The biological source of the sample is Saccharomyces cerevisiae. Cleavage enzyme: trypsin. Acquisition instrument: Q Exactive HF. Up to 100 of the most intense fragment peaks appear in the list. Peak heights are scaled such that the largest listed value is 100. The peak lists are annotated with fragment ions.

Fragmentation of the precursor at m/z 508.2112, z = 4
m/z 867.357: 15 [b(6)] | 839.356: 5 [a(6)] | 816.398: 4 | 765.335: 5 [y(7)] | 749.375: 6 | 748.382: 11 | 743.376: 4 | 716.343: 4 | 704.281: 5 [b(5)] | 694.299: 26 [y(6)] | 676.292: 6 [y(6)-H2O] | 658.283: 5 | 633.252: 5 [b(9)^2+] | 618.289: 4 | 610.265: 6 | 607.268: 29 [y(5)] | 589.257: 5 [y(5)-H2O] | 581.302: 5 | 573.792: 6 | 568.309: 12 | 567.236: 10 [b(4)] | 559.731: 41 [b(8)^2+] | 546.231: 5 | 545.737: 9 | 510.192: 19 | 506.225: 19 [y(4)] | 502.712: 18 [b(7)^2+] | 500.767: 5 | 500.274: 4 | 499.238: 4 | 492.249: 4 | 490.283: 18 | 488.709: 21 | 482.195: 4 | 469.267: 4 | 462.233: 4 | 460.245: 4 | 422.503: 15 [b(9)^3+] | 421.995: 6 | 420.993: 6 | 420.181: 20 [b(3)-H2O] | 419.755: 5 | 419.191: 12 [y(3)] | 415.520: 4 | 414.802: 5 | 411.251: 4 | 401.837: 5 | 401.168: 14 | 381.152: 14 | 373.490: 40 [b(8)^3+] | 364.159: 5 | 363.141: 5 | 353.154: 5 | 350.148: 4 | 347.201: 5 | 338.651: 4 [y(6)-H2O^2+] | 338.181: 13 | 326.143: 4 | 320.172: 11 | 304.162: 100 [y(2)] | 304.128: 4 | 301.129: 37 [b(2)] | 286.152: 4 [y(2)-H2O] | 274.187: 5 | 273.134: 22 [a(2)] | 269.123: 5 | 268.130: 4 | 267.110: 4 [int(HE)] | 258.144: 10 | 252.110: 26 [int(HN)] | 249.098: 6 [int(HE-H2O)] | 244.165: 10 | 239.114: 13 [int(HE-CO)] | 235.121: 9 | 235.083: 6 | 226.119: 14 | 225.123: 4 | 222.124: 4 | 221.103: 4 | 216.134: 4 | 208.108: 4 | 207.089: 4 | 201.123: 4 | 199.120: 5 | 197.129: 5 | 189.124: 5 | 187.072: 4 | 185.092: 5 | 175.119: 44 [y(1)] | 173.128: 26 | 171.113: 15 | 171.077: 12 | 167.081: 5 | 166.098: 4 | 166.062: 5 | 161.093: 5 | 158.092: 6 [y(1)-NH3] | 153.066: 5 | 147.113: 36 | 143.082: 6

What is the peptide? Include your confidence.
1) HYHEHYHNM(ox)ASTSDER, high, 99%

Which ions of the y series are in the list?
y1, y2, y3, y4, y5, y6 and y7.

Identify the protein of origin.
Ubiquitin carboxyl-terminal hydrolase 9 (UBP9, P39967), residues 81 to 96.

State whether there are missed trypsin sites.
The peptide contains none.